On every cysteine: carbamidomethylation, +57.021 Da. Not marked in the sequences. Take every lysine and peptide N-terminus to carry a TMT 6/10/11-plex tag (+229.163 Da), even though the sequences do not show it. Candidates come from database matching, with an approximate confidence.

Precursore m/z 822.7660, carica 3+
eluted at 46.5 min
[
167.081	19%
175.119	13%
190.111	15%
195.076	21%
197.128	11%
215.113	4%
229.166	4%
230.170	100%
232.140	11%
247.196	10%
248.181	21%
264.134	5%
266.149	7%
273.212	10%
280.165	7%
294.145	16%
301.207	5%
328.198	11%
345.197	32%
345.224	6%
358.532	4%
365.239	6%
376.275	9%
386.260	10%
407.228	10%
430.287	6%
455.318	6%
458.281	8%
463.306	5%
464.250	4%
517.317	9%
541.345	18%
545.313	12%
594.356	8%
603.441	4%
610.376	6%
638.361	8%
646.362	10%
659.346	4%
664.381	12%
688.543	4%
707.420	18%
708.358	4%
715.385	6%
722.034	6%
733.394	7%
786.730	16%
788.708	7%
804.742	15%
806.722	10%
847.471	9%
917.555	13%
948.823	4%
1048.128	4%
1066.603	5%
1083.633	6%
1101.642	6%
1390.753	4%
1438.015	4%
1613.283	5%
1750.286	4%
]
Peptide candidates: {"DLSTSPKPS[Phospho]PIPS[Phospho]PVLGR": 0.85, "DLSTS[Phospho]PKPSPIPS[Phospho]PVLGR": 0.15}
Localization is not certain.
Mods: phosphorylation on S9 and phosphorylation on S13 | Molecular formula: C98[13C]8H180N24[15N]2O36P2 | Monoisotopic mass: 2465.2738 Da | Precursor mass error: +1.0 ppm | Matched intensity: 45% | Cleavages seen: 10 of 17 | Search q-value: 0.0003 | Protein match: EH domain-binding protein 1 (EHBP1, Q8NDI1) | Taxon: Homo sapiens | Order not shown by the fragments: P6-K7, P8-S13, P14-V15
Annotation (top candidate):
[
167.081	19% <unassigned>
175.119	13% <y1>
190.111	15% <unassigned>
195.076	21% <unassigned>
197.128	11% <unassigned>
215.113	4% <y2-17>
229.166	4% <unassigned>
230.170	100% <intact tag>
232.140	11% <y2>
247.196	10% <unassigned>
248.181	21% <unassigned>
264.134	5% <unassigned>
266.149	7% <unassigned>
273.212	10% <unassigned>
280.165	7% <unassigned>
294.145	16% <unassigned>
301.207	5% <unassigned>
328.198	11% <y3-17>
345.197	32% <b1>
345.224	6% <y3>
358.532	4% <unassigned>
365.239	6% <unassigned>
376.275	9% <unassigned>
386.260	10% <unassigned>
407.228	10% <unassigned>
430.287	6% <a2>
455.318	6% <unassigned>
458.281	8% <b2>
463.306	5% <unassigned>
464.250	4% <unassigned>
517.317	9% <a3>
541.345	18% <y5>
545.313	12% <b3>
594.356	8% <b7^2>
603.441	4% <unassigned>
610.376	6% <unassigned>
638.361	8% <unassigned>
646.362	10% <b4>
659.346	4% <unassigned>
664.381	12% <unassigned>
688.543	4% <unassigned>
707.420	18% <y7-98>
708.358	4% <unassigned>
715.385	6% <b5-18>
722.034	6% <unassigned>
733.394	7% <b5>
786.730	16% <unassigned>
788.708	7% <unassigned>
804.742	15% <unassigned>
806.722	10% <unassigned>
847.471	9% <unassigned>
917.555	13% <y9-98>
948.823	4% <unassigned>
1048.128	4% <unassigned>
1066.603	5% <unassigned>
1083.633	6% <unassigned>
1101.642	6% <unassigned>
1390.753	4% <unassigned>
1438.015	4% <unassigned>
1613.283	5% <unassigned>
1750.286	4% <unassigned>
]

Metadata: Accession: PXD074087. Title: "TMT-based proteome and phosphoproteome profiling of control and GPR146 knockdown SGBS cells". Organism(s): Homo sapiens. The proteins were cleaved with trypsin. Run on Orbitrap Fusion Lumos, fragmented with HCD.